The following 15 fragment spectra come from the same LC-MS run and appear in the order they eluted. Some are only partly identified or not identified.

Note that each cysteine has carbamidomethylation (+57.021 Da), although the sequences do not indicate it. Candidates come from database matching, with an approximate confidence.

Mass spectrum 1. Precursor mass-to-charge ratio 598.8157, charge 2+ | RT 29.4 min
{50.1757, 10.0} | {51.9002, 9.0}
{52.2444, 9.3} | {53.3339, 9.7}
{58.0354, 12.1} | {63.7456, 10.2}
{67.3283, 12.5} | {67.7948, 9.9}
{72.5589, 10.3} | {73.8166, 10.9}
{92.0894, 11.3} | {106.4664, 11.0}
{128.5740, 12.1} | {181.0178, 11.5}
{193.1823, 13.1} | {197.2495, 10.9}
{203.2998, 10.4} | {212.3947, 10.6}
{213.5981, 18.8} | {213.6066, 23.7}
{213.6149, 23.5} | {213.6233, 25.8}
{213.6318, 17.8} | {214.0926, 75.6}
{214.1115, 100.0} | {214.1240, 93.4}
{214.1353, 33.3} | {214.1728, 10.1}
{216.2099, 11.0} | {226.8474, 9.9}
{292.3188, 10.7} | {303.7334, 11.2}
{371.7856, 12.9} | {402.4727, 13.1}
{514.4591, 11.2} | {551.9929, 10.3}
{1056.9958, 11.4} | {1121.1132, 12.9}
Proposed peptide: unidentified

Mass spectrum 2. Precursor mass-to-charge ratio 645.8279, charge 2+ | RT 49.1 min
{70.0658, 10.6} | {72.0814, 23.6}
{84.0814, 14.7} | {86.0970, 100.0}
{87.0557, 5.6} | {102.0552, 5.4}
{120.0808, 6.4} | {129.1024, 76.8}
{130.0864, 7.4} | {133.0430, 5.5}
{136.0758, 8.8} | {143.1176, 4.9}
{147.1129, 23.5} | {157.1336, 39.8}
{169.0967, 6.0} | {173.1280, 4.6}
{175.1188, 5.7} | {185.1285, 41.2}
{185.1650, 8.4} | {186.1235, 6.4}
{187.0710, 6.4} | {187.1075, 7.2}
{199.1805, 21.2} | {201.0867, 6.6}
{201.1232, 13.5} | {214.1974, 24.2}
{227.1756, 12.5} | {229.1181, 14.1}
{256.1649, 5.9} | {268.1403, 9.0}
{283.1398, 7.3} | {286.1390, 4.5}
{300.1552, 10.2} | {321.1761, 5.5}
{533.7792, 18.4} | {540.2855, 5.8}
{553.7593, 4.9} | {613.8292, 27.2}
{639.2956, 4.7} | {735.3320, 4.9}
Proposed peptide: no peptide assigned

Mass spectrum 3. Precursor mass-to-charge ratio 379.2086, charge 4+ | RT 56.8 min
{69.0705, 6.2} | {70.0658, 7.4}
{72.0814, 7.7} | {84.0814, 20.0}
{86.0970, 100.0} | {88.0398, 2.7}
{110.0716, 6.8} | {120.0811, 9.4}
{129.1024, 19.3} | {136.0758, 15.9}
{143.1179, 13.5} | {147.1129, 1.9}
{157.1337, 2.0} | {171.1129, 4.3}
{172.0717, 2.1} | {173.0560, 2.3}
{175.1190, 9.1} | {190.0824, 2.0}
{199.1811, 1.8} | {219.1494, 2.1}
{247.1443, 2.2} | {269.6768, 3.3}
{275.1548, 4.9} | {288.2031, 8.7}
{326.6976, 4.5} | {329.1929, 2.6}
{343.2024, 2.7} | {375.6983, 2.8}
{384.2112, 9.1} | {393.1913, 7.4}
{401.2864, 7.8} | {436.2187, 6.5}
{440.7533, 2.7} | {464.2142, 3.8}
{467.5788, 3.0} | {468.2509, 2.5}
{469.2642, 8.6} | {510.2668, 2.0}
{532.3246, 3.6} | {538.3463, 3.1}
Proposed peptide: unassigned

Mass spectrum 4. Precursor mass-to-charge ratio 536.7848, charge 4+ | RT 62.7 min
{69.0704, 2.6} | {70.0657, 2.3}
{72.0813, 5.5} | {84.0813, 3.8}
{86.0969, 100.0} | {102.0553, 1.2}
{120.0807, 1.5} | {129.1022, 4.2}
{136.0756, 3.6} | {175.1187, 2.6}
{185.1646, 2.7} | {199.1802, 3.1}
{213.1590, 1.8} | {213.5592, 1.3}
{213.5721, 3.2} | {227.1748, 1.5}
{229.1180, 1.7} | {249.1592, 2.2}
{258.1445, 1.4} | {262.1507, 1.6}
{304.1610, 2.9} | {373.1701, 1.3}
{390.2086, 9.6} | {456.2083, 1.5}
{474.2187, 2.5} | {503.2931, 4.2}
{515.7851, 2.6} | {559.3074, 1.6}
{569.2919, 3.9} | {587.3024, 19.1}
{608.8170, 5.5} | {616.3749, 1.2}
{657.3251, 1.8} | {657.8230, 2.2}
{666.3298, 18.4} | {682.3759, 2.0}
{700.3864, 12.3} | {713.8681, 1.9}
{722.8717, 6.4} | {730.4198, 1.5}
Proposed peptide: no reliable match

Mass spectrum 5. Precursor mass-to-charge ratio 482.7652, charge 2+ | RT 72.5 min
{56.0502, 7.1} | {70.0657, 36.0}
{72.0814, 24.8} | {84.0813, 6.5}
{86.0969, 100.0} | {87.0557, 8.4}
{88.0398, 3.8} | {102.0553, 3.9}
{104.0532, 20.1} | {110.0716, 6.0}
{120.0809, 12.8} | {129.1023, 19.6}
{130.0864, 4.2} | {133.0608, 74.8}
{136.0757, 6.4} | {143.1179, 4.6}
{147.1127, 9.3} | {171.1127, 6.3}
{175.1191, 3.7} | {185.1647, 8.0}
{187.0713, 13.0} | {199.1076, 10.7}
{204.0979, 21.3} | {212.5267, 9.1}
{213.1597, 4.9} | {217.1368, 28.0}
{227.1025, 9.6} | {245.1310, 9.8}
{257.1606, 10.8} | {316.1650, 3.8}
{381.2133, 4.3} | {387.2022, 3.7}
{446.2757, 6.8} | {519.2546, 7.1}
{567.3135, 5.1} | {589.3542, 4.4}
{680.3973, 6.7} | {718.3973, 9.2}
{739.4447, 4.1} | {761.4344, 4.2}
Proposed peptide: no reliable match

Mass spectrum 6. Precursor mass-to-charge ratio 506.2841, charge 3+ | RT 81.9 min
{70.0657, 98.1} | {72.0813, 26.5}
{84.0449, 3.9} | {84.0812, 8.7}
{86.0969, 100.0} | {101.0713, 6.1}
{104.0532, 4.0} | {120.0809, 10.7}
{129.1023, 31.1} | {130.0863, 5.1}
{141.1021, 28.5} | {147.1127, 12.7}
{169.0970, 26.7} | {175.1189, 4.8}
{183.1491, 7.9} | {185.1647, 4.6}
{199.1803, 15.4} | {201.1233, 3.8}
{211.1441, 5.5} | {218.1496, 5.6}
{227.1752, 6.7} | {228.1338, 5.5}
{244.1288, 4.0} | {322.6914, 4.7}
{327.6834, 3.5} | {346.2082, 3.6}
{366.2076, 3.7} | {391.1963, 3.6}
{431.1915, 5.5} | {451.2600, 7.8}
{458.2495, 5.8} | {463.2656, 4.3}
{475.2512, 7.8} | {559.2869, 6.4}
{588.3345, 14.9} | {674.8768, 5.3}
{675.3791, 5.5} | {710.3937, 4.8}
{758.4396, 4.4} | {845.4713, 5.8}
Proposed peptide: PAFDKISGIIEQAK
Certainty: strong, 90%
Peak assignments: Imm-P (70.0657), Imm-E-H2O (84.0449), Imm-K-NH3 (84.0812), Imm-L/I (86.0969), Imm-Q (101.0713), Imm-F (120.0809), y1-H2O (129.1023), y1-NH3 (130.0863), a2 (141.1021), y1 (147.1127), b2 (169.0970), internal-II-CO (199.1803), y2-NH3 (201.1233), y2 (218.1496), internal-II (227.1752), internal-DK (244.1288), b6-H2O^2 (327.6834), y3 (346.2082), internal-FDK (391.1963), b4 (431.1915), y4 (475.2512), b5 (559.2869), y5 (588.3345), y12^2 (674.8768), y12^2 isotope (675.3791), y13^2 (710.3937), y7 (758.4396), y8 (845.4713)

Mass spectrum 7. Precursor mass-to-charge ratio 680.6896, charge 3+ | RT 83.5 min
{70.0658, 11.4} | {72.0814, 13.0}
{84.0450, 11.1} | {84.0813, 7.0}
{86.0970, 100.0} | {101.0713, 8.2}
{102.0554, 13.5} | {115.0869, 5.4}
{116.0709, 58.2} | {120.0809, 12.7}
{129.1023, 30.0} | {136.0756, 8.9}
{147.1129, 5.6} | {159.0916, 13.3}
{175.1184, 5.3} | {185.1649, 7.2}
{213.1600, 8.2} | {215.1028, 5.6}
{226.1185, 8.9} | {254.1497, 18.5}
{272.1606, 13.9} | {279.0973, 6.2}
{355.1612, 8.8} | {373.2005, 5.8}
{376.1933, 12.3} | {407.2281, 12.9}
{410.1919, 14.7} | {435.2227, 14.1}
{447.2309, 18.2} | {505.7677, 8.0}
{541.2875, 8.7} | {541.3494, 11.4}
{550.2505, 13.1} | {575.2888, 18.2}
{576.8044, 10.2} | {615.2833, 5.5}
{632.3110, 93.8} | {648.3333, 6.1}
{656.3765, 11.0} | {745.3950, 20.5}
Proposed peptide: unknown

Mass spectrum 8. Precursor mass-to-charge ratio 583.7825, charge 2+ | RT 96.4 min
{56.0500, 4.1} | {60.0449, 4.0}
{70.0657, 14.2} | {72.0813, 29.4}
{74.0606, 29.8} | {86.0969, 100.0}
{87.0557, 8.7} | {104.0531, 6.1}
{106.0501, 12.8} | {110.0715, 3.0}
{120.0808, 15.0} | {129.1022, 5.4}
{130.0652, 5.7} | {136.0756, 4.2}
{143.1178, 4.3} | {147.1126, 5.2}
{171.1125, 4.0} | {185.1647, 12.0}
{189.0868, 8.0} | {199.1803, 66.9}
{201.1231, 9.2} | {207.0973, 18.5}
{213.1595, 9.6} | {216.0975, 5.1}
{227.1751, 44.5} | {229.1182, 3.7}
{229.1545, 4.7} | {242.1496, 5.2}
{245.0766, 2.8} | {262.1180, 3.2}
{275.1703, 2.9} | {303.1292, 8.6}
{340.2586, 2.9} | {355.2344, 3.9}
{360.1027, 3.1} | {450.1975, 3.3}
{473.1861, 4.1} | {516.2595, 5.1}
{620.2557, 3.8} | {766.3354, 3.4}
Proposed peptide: none found

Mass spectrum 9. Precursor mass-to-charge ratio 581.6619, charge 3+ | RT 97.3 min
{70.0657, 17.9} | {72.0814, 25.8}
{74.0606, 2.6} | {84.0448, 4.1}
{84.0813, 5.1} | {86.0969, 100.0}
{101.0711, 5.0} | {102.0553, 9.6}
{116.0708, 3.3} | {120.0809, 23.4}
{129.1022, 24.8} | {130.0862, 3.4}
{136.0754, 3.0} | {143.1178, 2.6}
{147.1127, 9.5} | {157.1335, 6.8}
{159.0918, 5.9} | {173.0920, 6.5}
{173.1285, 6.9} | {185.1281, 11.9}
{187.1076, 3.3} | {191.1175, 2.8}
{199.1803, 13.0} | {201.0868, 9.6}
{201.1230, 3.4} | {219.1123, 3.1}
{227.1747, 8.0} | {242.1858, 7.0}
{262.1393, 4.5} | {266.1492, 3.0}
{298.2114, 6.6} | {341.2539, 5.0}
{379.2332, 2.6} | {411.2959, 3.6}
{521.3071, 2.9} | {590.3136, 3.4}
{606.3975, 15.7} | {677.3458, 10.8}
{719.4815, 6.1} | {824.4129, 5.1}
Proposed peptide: unidentified

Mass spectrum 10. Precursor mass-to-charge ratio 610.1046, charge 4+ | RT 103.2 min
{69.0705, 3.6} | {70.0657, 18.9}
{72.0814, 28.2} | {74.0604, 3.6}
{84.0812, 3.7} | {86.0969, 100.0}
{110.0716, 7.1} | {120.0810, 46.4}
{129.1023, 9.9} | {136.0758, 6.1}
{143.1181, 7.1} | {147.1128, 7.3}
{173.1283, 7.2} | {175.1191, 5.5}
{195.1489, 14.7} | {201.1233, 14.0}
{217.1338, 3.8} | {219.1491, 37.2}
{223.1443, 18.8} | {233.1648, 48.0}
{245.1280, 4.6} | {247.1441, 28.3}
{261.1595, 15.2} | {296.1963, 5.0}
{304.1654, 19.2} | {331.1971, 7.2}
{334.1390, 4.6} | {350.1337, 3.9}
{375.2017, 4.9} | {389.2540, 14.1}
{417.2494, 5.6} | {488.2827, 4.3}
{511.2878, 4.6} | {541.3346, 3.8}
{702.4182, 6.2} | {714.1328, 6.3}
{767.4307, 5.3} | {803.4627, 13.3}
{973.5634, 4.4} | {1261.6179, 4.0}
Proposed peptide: FINPLTLRPIPASHLPEPLPSK
Certainty: strong, 90%
Peak assignments: Imm-P (70.0657), y1^2 (74.0604), Imm-K-NH3 (84.0812), Imm-L/I (86.0969), Imm-H (110.0716), Imm-F (120.0810), y1-H2O (129.1023), y1 (147.1128), a2 (233.1648), b2 (261.1595), y3 (331.1971), b3 (375.2017), y5 (541.3346), y7 (767.4307)

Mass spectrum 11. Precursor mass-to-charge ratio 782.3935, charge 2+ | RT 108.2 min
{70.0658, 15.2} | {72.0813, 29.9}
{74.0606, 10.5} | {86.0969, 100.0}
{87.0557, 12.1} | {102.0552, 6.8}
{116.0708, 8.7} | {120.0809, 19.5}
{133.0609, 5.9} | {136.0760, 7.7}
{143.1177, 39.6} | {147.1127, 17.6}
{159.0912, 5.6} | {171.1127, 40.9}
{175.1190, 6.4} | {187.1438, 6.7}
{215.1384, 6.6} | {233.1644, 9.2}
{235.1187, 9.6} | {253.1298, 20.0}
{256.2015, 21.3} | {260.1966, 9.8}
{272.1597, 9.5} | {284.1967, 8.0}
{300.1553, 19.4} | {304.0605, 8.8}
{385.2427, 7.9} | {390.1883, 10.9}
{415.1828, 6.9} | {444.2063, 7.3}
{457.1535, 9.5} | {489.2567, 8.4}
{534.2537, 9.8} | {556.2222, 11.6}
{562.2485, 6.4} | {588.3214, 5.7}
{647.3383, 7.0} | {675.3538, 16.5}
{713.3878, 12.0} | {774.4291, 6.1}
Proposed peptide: not identified

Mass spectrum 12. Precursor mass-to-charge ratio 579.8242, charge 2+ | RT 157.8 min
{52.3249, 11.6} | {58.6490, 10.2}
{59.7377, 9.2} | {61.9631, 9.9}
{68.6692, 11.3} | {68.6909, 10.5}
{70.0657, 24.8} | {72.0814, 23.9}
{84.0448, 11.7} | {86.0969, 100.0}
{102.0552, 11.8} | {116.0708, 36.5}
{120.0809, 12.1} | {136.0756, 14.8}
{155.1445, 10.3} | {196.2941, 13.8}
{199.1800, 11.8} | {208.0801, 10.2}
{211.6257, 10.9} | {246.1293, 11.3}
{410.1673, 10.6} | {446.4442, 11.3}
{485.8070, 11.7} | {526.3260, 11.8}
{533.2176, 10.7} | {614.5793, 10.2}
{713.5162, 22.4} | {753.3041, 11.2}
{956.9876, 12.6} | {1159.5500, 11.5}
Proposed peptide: not identified

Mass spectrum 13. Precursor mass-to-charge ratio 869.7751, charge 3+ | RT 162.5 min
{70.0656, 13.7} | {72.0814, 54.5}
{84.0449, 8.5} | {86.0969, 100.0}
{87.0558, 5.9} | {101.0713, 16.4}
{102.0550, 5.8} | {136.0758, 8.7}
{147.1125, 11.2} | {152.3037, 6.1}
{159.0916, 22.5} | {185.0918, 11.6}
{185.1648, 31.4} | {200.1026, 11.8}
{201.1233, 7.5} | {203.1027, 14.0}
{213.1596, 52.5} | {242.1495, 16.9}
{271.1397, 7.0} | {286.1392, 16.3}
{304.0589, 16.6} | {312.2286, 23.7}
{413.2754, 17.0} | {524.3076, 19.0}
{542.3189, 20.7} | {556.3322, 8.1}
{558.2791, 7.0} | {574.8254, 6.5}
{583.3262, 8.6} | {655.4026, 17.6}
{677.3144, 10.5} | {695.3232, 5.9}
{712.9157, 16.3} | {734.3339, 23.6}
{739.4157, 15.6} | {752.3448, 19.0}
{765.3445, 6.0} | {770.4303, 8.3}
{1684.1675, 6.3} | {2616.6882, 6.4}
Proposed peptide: unidentified

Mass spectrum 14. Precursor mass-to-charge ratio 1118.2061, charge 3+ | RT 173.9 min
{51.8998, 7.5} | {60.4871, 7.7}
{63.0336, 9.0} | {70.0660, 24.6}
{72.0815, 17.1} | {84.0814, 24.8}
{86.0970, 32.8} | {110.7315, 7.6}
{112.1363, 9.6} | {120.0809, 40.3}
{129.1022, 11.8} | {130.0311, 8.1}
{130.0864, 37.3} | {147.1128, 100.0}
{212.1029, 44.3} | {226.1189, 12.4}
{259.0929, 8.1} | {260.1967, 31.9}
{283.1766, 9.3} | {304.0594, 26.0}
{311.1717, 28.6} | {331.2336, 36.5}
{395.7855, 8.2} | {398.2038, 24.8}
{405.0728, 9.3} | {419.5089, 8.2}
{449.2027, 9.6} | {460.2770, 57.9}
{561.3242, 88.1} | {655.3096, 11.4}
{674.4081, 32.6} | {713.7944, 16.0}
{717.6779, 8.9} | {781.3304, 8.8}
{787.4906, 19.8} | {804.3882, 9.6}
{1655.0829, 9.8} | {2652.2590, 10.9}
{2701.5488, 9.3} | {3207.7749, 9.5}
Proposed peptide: no reliable match

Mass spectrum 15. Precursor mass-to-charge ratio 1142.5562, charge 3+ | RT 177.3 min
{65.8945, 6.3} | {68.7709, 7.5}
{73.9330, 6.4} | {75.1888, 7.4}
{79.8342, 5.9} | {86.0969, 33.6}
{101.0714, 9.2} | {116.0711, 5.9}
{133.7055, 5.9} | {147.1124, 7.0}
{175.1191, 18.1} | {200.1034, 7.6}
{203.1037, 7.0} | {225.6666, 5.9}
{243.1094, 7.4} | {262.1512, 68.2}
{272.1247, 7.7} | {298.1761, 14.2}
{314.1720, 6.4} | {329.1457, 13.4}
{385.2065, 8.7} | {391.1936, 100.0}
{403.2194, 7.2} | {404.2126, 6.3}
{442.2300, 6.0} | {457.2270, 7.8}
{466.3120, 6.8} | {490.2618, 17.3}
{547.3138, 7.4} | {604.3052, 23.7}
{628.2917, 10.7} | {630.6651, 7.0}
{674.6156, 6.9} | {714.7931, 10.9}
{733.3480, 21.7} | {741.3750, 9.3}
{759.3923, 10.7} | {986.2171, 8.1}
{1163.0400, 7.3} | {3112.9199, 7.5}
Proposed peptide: unassigned

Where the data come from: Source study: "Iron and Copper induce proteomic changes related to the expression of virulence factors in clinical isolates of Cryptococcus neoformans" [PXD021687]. Sample organism: Cryptococcus neoformans VNI. Cells were broken by bead beating in lysis buffer and the cytoplasmic extract was cleaned on a concentrator gel. Proteins were reduced, alkylated and digested in-gel with trypsin. Label-free nanoLC-MS/MS was run on an EASY-nLC1000 with a Q Exactive HF. Conditions of this sample: strain: clinical isolate 2807 (VNI); material: cytoplasmic protein extract of yeast cells; medium: minimal medium. The enzyme used for digestion was trypsin. The experiment used Q Exactive HF as its mass spectrometer.